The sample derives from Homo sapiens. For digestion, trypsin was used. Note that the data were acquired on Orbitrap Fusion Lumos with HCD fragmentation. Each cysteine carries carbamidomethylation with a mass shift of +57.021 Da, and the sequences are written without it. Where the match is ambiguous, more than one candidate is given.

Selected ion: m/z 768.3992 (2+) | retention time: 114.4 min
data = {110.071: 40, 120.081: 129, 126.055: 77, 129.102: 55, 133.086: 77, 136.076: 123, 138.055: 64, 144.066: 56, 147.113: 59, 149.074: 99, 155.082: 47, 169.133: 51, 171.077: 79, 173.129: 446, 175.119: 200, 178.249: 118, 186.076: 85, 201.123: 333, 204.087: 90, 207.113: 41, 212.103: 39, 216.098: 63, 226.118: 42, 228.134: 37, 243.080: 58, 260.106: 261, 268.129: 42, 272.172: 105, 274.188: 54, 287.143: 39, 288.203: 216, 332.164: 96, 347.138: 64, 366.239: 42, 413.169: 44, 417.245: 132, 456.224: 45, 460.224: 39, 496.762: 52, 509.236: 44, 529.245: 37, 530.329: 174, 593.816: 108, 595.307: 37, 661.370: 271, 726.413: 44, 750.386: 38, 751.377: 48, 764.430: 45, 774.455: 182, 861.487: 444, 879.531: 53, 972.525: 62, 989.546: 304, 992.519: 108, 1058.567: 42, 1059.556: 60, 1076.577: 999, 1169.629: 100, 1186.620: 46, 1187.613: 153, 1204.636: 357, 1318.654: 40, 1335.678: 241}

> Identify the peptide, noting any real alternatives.
SIMQSQSLMLELR - 0.99

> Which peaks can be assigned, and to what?
173.129 is a2, 175.119 is y1, 201.123 is b2, 216.098 is int(QS), 260.106 is int(MQ), 288.203 is y2, 332.164 is b3, 347.138 is int(MQS), 417.245 is y3, 460.224 is b4, 529.245 is b5-18, 530.329 is y4, 593.816 is y10-18^2+, 661.370 is y5, 774.455 is y6, 861.487 is y7, 972.525 is y8-17, 989.546 is y8, 1058.567 is y9-18, 1059.556 is y9-17, 1076.577 is y9, 1186.620 is y10-18, 1187.613 is y10-17, 1204.636 is y10, 1318.654 is y11-17, 1335.678 is y11

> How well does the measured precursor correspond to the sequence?
The calculated m/z is 768.3996, so the error is -0.6 ppm.

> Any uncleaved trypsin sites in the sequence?
There are none.